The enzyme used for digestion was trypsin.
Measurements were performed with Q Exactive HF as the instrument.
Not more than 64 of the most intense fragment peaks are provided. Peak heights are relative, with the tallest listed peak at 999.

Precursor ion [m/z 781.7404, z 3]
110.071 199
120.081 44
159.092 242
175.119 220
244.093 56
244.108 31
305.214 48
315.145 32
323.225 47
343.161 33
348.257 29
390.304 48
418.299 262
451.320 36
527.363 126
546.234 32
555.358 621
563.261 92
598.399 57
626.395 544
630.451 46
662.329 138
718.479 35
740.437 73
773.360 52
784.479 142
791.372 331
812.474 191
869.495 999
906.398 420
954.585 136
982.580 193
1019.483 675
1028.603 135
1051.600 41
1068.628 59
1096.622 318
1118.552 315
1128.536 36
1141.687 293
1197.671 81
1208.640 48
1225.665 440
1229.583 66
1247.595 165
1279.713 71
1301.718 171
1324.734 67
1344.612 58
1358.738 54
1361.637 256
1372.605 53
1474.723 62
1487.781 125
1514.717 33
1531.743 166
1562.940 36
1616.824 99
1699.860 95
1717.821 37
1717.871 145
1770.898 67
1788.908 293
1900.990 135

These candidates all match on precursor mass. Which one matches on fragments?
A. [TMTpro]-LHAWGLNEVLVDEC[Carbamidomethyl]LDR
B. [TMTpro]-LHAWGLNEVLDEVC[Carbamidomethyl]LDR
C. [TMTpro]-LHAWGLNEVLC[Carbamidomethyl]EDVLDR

Option: B; peptide: [TMTpro]-LHAWGLNEVLDEVC[Carbamidomethyl]LDR. b and y ions matched to peaks: 19 for A, 21 for B and 18 for C.

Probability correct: 0.99
Assignments: 175.119 y1; 563.261 y4; 662.329 y5; 791.372 y6; 906.398 y7; 1019.483 y8; 1118.552 y9; 1247.595 y10; 1361.637 y11; 1474.723 y12; 1531.743 y13; 1717.821 y14; 418.299 b1; 555.358 b2; 626.395 b3; 812.474 b4; 869.495 b5; 982.580 b6; 1096.622 b7; 1225.665 b8; 1324.734 b9; 546.234 y4-NH3; 773.360 y6-H2O; 1229.583 y10-H2O; 1344.612 y11-NH3; 1514.717 y13-NH3; 1208.640 b8-NH3; 390.304 a1; 527.363 a2; 598.399 a3; 784.479 a4; 954.585 a6; 1068.628 a7; 1197.671 a8; 244.093 int. NE; 244.108 int. WG; 315.145 int. AWG; 343.161 int. NEV; 110.071 immonium H; 159.092 immonium W; 305.214 whole tag